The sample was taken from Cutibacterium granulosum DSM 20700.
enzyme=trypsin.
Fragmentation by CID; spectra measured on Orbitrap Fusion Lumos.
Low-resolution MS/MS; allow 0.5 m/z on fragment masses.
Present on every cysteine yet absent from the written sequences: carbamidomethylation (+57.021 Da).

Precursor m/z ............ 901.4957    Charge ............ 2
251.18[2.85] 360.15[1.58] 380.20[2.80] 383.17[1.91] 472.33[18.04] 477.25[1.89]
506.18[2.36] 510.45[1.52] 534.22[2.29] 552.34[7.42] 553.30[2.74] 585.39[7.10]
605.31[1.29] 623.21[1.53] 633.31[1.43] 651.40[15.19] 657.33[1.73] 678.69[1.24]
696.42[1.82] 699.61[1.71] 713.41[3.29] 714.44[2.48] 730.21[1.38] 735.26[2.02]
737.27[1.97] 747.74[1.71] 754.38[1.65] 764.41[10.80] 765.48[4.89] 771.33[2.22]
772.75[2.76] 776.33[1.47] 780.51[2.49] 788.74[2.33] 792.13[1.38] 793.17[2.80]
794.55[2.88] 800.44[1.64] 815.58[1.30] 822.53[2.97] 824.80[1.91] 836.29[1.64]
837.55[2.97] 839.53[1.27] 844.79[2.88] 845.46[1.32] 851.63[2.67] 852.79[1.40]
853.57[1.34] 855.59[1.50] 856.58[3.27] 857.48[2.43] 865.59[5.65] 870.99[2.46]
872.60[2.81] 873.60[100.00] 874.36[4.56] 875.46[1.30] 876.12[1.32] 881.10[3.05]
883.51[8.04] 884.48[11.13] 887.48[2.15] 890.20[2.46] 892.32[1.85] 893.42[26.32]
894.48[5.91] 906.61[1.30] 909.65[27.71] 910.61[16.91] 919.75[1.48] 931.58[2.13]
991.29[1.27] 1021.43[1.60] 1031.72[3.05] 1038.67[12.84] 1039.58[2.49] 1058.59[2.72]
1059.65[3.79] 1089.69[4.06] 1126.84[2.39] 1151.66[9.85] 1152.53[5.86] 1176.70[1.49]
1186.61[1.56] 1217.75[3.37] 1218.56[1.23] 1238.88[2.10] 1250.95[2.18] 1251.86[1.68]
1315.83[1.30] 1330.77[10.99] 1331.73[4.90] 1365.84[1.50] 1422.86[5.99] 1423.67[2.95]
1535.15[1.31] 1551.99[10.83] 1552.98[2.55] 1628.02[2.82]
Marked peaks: y4 472.33; y5 585.39; y6 713.41; y8 909.65; y9 1038.67; y10 1151.66; y11 1250.95; y13 1422.86; y14 1551.99; b2 251.18; b3 380.20; b5 552.34; b6 651.40; b7 764.41; b8 893.42; b10 1089.69; b11 1217.75; b12 1330.77; b15 1628.02; y7-18 794.55; b5-18 534.22; a8 865.59; b5 13C 553.30; b7 13C 765.48; b8 13C 894.48; y8 13C 910.61; y9 13C 1039.58; y10 13C 1152.53; b11 13C 1218.56; y11 13C 1251.86; b12 13C 1331.73; y13 13C 1423.67; y14 13C 1552.98
Top hit: IHEGDVLEPVQIPVTR - 99%
Elemental formula: C80H132N22O25
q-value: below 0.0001